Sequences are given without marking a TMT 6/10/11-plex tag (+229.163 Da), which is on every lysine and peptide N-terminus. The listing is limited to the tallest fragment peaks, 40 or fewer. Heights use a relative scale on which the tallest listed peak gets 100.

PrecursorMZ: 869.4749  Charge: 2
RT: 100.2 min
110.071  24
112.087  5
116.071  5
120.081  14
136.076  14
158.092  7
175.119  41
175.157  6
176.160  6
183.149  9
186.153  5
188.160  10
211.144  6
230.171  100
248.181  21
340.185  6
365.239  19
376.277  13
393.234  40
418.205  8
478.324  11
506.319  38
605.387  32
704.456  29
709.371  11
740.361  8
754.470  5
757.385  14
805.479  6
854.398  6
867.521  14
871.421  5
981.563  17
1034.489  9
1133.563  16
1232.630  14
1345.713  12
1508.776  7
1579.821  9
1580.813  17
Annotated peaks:
mz,ion
175.119,y1 +R
418.205,y3 +QD
757.385,y6 +PLE
871.421,y7 +N
1034.489,y8 +Y
1133.563,y9 +V
1232.630,y10 +V
1345.713,y11 +L
393.234,b1 +Y
506.319,b2 +L
605.387,b3 +V
704.456,b4 +V
867.521,b5 +Y
981.563,b6 +N
158.092,y1-NH3
740.361,y6-NH3
854.398,y7-NH3
365.239,a1
478.324,a2
183.149,int(PL-CO)
211.144,int(PL)
340.185,int(PLE)
112.087,Imm-R-NH3
136.076,Imm-Y
230.171,cleaved tag
Candidate peptides:
1) YLVVYNPLEQDR	99%
PTMs: only the fixed ones
Formula: C77[13C]4H125N18[15N]O23
Mass error: +3.0 ppm
Share of listed intensity explained: 75%
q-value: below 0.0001
Neutral mass: 1736.935 Da
Residues whose order the peaks leave open: P7-E9, Q10-D11

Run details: Species sampled: Homo sapiens. Recorded for this sample: strain: HUDEP2; material: cells; mixed conditions: wild type and HBB knockout. Digestion of the proteins employed trypsin. How were the spectra acquired? On LTQ Orbitrap, using HCD.